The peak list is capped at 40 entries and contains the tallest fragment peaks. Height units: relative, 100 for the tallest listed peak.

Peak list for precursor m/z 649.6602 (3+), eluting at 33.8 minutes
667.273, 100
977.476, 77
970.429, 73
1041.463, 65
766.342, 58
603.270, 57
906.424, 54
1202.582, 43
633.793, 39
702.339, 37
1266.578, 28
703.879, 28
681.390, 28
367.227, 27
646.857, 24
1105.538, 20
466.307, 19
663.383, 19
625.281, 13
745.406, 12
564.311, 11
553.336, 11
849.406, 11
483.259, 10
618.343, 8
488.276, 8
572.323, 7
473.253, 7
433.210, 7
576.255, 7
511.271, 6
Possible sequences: {"AGSPGIVVPQAGFVSM[+15.9949]EER": "highly likely"}
Formula: C84H135N23O28S; Theoretical neutral mass: 1945.9568 Da; Mass error: +1.0 ppm; Matched intensity: 66%; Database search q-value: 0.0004; Residues the ladder does not order: A1-I6, P9-Q10, G12-F13, S15-M16, E17-R19
Fragment assignments: 433.210 = y(3) | 483.259 = b(6) | 564.311 = b(7)-H2O | 576.255 = y(10)-H2O++ | 603.270 = y(5)-CH4SO | 625.281 = y(11)-NH3++ | 633.793 = y(11)++ | 663.383 = b(8)-H2O | 667.273 = y(5) | 681.390 = b(8) | 702.339 = y(6)-CH4SO | 766.342 = y(6) | 849.406 = y(7)-CH4SO | 970.429 = y(8) | 1041.463 = y(9) | 1202.582 = y(11)-CH4SO | 1266.578 = y(11)

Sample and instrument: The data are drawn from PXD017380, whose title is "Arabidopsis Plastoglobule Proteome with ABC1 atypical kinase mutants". The analysed material came from Arabidopsis thaliana. Conditions of this sample: strain: Col-0; time: 2.5 weeks growth; medium: soil, 16 hour photoperiod. The proteins were cleaved with trypsin. Instrument | Q Exactive.